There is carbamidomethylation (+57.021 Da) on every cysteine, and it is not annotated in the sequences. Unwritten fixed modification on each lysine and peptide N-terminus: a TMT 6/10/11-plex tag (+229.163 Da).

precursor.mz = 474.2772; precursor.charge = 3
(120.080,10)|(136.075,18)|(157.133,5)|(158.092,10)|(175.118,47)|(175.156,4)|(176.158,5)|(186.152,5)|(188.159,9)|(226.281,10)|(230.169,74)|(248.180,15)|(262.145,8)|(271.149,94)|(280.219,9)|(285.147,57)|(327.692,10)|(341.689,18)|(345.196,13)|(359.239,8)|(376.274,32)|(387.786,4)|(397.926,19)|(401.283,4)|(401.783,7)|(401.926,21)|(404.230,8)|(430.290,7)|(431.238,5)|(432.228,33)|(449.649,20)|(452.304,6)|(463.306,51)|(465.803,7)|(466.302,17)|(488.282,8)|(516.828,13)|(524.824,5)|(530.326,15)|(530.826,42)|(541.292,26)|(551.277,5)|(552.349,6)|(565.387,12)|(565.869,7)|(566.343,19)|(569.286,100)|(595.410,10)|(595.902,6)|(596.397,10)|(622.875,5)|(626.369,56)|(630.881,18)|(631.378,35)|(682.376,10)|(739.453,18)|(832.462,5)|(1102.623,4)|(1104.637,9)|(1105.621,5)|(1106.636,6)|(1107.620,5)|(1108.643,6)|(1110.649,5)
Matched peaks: 376.274 (y1), 463.306 (y2), 626.369 (y3), 739.453 (y4), 345.196 (b1), 432.228 (b2), 569.286 (b3), 285.147 (b3++), 682.376 (b4), 341.689 (b4++), 551.277 (b3-H2O), 404.230 (a2), 541.292 (a3), 136.075 (imm(Y)), 230.169 (cleaved tag)
Best match: DSHLLYSK
Reliability: 99%
Mods: only the fixed ones; Elemental formula: C59[13C]8H107N13[15N]2O18; Error: -2.1 ppm; Explained intensity: 45%; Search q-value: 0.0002; Taxon: Homo sapiens; Neutral mass: 1419.810 Da; Order not fixed by the main ion series: none

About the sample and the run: Sample from Homo sapiens. Sample conditions: strain: SaOS-2; material: osteosarcoma cells; tmt mix: MST4 overexpression and empty vector control, three replicates each. The peptides result from digestion with trypsin. MS instrument: Orbitrap Fusion | fragmentation: HCD.